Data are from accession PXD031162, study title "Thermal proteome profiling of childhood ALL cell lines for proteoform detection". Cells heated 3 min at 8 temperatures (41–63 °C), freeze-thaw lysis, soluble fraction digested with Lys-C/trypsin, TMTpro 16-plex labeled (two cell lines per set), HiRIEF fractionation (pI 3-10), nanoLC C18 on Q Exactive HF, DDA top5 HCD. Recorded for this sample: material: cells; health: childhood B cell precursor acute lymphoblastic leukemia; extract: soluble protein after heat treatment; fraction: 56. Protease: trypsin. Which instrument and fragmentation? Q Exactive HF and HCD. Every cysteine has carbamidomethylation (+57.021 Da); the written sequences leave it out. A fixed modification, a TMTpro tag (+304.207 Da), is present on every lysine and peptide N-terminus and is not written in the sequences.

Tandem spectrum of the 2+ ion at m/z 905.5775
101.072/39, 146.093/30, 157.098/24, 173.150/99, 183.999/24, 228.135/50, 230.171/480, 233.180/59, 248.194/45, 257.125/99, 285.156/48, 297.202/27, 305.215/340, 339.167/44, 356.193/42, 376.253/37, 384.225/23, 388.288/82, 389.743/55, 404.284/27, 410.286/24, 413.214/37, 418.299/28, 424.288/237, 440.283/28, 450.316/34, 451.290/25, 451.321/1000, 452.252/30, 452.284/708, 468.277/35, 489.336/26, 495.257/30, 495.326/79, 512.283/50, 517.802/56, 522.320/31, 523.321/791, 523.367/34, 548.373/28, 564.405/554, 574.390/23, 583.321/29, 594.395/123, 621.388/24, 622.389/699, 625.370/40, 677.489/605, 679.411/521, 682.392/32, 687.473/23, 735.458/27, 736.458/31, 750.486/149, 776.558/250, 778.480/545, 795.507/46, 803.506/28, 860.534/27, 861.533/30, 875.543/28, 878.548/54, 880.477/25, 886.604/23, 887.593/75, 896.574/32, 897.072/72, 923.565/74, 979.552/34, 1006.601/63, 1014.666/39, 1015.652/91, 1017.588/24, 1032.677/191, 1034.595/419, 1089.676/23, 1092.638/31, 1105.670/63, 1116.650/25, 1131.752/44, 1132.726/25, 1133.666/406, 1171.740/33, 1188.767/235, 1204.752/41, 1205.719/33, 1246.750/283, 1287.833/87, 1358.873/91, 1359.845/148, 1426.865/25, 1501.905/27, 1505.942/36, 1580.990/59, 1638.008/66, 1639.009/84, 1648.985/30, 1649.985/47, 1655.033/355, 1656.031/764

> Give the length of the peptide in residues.
11 residues long.

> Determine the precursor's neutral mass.
From (m/z − 1.00728) × 2 we get 1809.140 Da.

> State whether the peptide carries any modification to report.
None.

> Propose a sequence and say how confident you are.
FAVGVQQVLLK
Assignment confidence: 99%
Alternative assignments: nothing close

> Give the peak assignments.
451.32 = y1; 523.32 = b2; 452.28 = b1; 622.39 = b3; 677.49 = y3; 564.41 = y2; 778.48 = b5; 679.41 = b4; 1034.60 = b7; 1133.67 = b8; 305.22 = tag ion; 1246.75 = b9; 776.56 = y4; 424.29 = a1; 1188.77 = y8; 1032.68 = y6; 750.49 = a5; 1359.85 = b10; 594.40 = a3; 257.13 = int. QQ; 1015.65 = y6-NH3; 1358.87 = y10; 1287.83 = y9; 495.33 = a2; 887.59 = y5-NH3; 897.07 = parent-NH3++; 1006.60 = a7; 1105.67 = a8; 228.14 = int. VQ; 285.16 = int. GVQ; 1131.75 = y7; 356.19 = int. VQQ; 101.07 = Q immonium; 413.21 = int. GVQQ; 1171.74 = y8-NH3; 896.57 = parent-H2O++; 157.10 = int. VG; 384.23 = int. VGVQ

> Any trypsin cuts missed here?
It has none.

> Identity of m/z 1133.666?
Assignment for m/z 1133.666: b8, i.e. the first 8 residues (FAVGVQQV), charge 1+.